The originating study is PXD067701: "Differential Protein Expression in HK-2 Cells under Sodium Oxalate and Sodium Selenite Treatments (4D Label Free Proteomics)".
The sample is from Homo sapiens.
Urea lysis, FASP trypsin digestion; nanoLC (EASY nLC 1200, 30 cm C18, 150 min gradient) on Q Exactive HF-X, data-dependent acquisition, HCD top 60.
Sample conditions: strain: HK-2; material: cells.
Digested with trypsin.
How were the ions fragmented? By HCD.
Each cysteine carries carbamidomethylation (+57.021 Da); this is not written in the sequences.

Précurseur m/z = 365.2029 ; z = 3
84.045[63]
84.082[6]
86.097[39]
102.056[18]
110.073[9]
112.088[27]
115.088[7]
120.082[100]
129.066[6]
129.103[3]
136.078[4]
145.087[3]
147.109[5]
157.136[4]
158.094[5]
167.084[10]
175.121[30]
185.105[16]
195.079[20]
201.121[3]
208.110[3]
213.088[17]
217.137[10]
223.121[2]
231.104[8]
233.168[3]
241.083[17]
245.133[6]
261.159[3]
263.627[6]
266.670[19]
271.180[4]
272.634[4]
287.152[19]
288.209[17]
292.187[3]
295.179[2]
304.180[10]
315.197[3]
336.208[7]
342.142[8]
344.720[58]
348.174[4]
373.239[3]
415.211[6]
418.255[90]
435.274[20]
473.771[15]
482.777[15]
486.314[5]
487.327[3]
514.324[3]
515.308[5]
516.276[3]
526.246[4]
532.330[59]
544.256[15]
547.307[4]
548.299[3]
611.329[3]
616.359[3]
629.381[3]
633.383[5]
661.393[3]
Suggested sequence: EEFRPFIR
Probability: 99%
Formula: C51H76N14O13 | Calculated monoisotopic mass: 1092.5716 Da | Precursor mass error: +13.9 ppm | Intensity explained: 74% | Backbone bonds with an ion: 7 of 7 | Protein match: Protein RER1 (RER1, O15258) | Location: 107-114 | Organism: Homo sapiens | Termini: one end was not made by the enzyme | Order not shown by the fragments: none
Matched peaks: 84.045 is immonium E-H2O; 86.097 is immonium L/I; 102.056 is a1; 112.088 is immonium R-NH3; 120.082 is immonium F; 158.094 is y1-NH3; 175.121 is y1; 217.137 is int PF-CO; 241.083 is b2-H2O; 245.133 is int PF; 266.670 is y4++; 271.180 is y2-NH3; 272.634 is b4-H2O++; 288.209 is y2; 304.180 is int FR; 336.208 is y5-NH3++; 344.720 is y5++; 418.255 is y6++; 435.274 is y3; 473.771 is y7-H2O++; 482.777 is y7++; 515.308 is y4-NH3; 532.330 is y4; 544.256 is b4-H2O